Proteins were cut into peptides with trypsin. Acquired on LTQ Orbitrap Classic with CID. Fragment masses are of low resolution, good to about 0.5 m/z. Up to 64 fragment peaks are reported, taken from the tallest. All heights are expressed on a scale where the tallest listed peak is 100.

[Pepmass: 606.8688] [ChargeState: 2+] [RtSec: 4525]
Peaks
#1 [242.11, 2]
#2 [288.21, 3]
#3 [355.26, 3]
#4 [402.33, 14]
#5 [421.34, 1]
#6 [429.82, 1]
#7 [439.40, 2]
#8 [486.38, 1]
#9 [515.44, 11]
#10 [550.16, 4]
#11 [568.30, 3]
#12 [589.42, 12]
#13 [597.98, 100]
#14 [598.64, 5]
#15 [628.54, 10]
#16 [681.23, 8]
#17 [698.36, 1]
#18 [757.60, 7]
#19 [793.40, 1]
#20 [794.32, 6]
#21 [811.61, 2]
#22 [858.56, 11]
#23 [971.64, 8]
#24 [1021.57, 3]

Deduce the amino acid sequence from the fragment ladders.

Precursor m/z 606.8688, charge 2+, neutral mass 1211.723 Da.

In the y series, reading runs from the C-terminus and begins at water plus a proton (19.018):
y2 288.21: +269.19 = a gap that fits L/I + R (order open)
y3 402.33: +114.12 = N
y4 515.44: +113.11 = L/I
y5 628.54: +113.10 = L/I
y6 757.60: +129.06 = E
y7 858.56: +100.96 = T
y8 971.64: +113.08 = L/I
From the end of the y ladder to the whole peptide (MH+): 241.09 = a gap that fits K/Q + L/I (order open)

Take a proton (1.007) as the start and read the b series from the N-terminus:
b2 242.11: +241.10 = a gap that fits K/Q + L/I (order open)
b3 355.26: +113.15 = L/I
b? 811.61: +456.35 = residues not identified by this step
The gap from the last b ion to the whole peptide (MH+, less water) is 383.11, which corresponds to residues not identified by this step

Together the steps give [241.10 Da]LTELLN[269.19 Da], with each open stretch written as its mass. Leu and Ile weigh the same, so both are written L.

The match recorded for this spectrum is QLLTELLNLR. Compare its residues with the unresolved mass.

QL weighs 241.143, for the gap of 241.10.
LR weighs 269.185, for the gap of 269.19.
Calculated mass 1211.724 Da; observed 1211.723 Da.

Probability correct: 99%
Fragment matches: y2 (288.21); y3 (402.33); y4 (515.44); y5 (628.54); y6 (757.60); y7 (858.56); y8 (971.64); b2 (242.11); b3 (355.26); b7 (811.61); b4-NH3 (439.40); b5-NH3 (568.30); b7-NH3 (794.32); b9-NH3 (1021.57); precursor-H2O^2 (597.98)